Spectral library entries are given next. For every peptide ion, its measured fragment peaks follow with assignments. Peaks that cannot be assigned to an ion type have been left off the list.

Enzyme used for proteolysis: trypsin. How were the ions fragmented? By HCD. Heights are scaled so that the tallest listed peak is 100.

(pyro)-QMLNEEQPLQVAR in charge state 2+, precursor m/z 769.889
175.120 15% "y1",
200.140 13% "internal-LN-CO",
228.134 26% "internal-LN",
244.096 17% "internal-NE",
246.156 20% "y2",
339.204 8% "internal-QPL",
345.225 21% "y3",
356.165 11% "b3",
373.137 8% "internal-NEE",
473.286 14% "y4",
599.248 31% "b5",
683.423 100% "y6",
794.446 9% "y7-NH3",
811.483 39% "y7",
940.529 33% "y8",
1051.550 7% "y9-H2O",
1069.580 14% "y9",
1183.609 7% "y10"
Certainty: 99%